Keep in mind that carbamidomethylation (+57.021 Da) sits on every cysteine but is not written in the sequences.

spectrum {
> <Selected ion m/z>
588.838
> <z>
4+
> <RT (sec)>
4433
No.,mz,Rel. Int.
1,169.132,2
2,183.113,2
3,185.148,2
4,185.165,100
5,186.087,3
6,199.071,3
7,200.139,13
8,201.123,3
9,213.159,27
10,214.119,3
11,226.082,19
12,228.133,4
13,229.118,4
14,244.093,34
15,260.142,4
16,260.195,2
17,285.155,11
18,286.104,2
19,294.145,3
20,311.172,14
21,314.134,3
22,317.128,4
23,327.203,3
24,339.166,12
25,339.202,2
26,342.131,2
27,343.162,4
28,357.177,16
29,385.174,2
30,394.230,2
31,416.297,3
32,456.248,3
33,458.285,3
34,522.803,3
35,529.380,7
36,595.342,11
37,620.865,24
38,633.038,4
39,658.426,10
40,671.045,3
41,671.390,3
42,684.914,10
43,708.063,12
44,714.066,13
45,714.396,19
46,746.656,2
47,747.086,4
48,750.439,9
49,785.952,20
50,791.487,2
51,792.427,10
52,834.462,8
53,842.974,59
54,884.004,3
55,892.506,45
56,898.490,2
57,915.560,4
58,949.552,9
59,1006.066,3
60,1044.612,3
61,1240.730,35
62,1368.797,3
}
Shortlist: {"LVENIVNAMKPVEKEEIKLR": 0.99}
Molecular formula: C104H182N28O31S
Calculated mass: 2351.3247 Da
Backbone bonds with an ion: 16 of 19
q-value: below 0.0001
Protein's organism: Bacillus subtilis
Measured neutral mass: 2351.323 Da
Order not fixed by the main ion series: P11-V12, K18-R20
Fragment matches:
mz,ion
185.165,a2
186.087,internal NA
200.139,y3-NH3(2+)
201.123,internal VE-CO
213.159,b2
214.119,internal VN
226.082,internal EN-H2O
228.133,internal NI
229.118,internal VE
244.093,internal EN
260.142,internal MK
285.155,internal VNA
317.128,internal NAM
327.203,internal NIV
339.166,internal ENI-H2O
343.162,internal VEN
357.177,internal ENI
394.230,y6(2+)
416.297,y3
456.248,b4
458.285,y7(2+)
522.803,y8(2+)
529.380,y4
595.342,y15(3+)
620.865,y10(2+)
633.038,y16(3+)
658.426,y5
671.045,y17(3+)
684.914,y11(2+)
714.066,y18(3+)
714.396,y18(3+) isotope
747.086,y19(3+)
750.439,y12(2+)
785.952,y13(2+)
834.462,y14-NH3(2+)
842.974,y14(2+)
884.004,y15-NH3(2+)
892.506,y15(2+)
915.560,y7
1006.066,y17(2+)
1044.612,y8
1240.730,y10
1368.797,y11

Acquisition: The study covers Escherichia coli and Bacillus subtilis subsp. subtilis 6051-HGW. Benchmark for protein-based stable isotope probing: Escherichia coli and Bacillus subtilis pure cultures were grown to saturation labeling with glucose in which 0 to 10% was replaced by single-carbon labeled 13C2 glucose (eight levels, triplicate cultures). Proteomes were measured to test algorithms estimating 13C content of peptides. Conditions of this sample: strain: ATCC 6051; material: cells; medium: Bacillus minimal medium with glucose; treatment: glucose-2-13C labeling; dose: 0% 13C2 glucose (natural abundance). Cleaved with trypsin. Spectra from Q Exactive Plus, fragmentation method HCD.